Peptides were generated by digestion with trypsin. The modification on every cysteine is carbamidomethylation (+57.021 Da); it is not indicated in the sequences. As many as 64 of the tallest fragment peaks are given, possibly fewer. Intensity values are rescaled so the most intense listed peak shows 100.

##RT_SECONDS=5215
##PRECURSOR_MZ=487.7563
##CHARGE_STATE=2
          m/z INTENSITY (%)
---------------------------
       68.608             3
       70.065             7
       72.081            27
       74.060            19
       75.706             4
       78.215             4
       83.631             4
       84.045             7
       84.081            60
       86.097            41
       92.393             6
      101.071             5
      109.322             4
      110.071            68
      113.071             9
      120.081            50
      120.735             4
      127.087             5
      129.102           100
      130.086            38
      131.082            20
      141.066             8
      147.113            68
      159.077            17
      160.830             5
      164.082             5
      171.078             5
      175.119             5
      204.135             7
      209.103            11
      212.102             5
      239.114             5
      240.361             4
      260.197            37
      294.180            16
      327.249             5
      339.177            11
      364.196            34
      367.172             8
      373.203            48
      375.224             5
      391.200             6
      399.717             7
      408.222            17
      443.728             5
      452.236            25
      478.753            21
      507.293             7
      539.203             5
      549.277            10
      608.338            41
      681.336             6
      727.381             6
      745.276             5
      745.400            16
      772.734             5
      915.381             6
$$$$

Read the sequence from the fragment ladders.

The precursor, m/z 487.7563 with charge state 2+, has neutral mass 973.498 Da.

Reading from the C-terminal end, the y series starts at water plus a proton (19.018):
y1 147.113: +128.095 = K
y2 294.180: +147.067 = F
y3 408.222: +114.042 = N
y4 507.293: +99.071 = V
y5 608.338: +101.045 = T
y6 745.400: +137.062 = H
What remains between the final y ion and the whole peptide (MH+)? 229.11 = a gap that fits Q + T (order open)

b series, N-terminal residue first, counted from a proton (1.007):
b2 159.077: +158.070 = a gap that fits A + S, or G + T (order open)
b4 367.172: +208.095 = a gap that fits A + H (order open)
b? 681.336: +314.164 = a gap that fits K + W (order open)
The gap from the last b ion to the whole peptide (MH+, less water) is 275.16, which corresponds to a gap that fits F + K (order open)

Joining the ladders at b 159.077 and y 745.400: 71.04 = A

That gives <gap 158.070>AHTVNFK; these steps do not settle the rest.

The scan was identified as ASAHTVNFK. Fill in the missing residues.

Gap 158.070 -> AS (158.069)
Total: 973.498 Da calculated, 973.498 Da from the precursor.

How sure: 0.99
Marked peaks: 147.113 [y1], 294.180 [y2], 408.222 [y3], 507.293 [y4], 608.338 [y5], 745.400 [y6], 373.203 [y6^2+], 452.236 [y8^2+], 159.077 [b2], 367.172 [b4], 681.336 [b7], 129.102 [y1-H2O], 130.086 [y1-NH3], 391.200 [y3-NH3], 727.381 [y6-H2O], 364.196 [y6-H2O^2+], 399.717 [y7-H2O^2+], 443.728 [y8-NH3^2+], 141.066 [b2-H2O], 212.102 [b3-H2O], 549.277 [b6-H2O], 131.082 [a2], 339.177 [a4], 478.753 [prec-H2O^2+], 209.103 [int(AH)], 239.114 [int(HT)], 72.081 [V immonium], 74.060 [T immonium], 84.081 [K-NH3 immonium], 110.071 [H immonium], 120.081 [F immonium]